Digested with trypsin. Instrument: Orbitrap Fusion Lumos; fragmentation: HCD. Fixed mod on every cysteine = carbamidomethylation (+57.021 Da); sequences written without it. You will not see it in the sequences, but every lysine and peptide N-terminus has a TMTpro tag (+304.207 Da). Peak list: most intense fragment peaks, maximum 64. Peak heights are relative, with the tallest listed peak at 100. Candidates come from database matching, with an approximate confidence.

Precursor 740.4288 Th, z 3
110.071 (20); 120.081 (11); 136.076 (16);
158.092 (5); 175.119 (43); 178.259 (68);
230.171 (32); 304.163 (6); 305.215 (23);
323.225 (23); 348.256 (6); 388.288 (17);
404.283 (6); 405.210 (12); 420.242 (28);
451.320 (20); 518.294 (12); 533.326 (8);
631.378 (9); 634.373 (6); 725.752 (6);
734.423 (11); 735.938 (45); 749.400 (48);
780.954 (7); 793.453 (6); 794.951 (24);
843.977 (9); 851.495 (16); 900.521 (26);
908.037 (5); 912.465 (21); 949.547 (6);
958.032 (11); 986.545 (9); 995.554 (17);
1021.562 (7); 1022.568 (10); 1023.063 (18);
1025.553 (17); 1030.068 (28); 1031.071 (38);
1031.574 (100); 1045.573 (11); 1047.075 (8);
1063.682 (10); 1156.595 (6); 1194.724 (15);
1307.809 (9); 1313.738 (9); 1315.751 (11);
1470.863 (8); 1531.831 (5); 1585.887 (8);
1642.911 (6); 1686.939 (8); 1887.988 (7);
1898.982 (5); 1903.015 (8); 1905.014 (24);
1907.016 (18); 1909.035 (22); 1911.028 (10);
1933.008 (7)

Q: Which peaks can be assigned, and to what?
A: 175.119 y1 +R | 304.163 y2 +E | 405.210 y3 +T | 518.294 y4 +L | 631.378 y5 +I | 1063.682 y6 +K | 1194.724 y7 +M | 1307.809 y8 +L | 1470.863 y9 +Y | 735.938 y9(2+) | 1585.887 y10 +D | 793.453 y10(2+) | 1686.939 y11 +T | 843.977 y11(2+) | 900.521 y12(2+) +L | 420.242 b1 +D | 533.326 b2 +L | 634.373 b3 +T | 749.400 b4 +D | 912.465 b5 +Y | 1025.553 b6 +L | 1156.595 b7 +M | 794.951 b8(2+) +K | 851.495 b9(2+) +I | 908.037 b10(2+) +L | 158.092 y1-NH3 | 949.547 b11-H2O(2+) | 734.423 parent-H2O(3+) | 136.076 immonium Y | 305.215 tag ion

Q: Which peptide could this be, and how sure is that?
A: DLTDYLMKILTER (confidence 99%)

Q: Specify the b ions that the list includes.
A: b1, b2, b3, b4, b5, b6, b7, b8, b9 and b10.